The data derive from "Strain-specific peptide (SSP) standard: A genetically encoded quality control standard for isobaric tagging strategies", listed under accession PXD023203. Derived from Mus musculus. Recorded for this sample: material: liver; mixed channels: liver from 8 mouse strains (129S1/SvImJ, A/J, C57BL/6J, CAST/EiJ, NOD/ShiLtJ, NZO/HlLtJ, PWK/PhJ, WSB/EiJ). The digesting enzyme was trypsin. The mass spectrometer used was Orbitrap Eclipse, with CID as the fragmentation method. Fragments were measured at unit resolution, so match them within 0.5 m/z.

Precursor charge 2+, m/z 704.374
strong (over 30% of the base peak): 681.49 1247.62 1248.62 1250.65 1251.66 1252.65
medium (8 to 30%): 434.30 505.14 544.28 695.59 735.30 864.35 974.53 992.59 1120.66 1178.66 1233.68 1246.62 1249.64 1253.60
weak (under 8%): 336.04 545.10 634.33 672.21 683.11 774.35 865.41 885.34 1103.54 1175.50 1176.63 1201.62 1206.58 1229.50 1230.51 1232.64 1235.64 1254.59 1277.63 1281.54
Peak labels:
mz,ion
544.28,y4
774.35,y6 +TE
974.53,y8 +AT[Formyl]
434.30,b1 +[TMTpro]-E
505.14,b2 +A
634.33,b3 +T[Formyl]
735.30,b4 +T
864.35,b5 +E
992.59,b6 +Q
1120.66,b7 +Q
1233.68,b8 +L
885.34,y7-H2O
1103.54,b7-NH3
695.59,p-H2O²⁺
545.10,y4 iso1
865.41,b5 iso1
Rank 1: [TMTpro]-EAT[Formyl]TEQQLR, probability 90%
Matched intensity: 30%
From protein: Betaine--homocysteine S-methyltransferase 1 (Bhmt, O35490)
Protein's organism: Mus musculus
Neutral mass: 1406.733 Da
Stretches of unproven order: none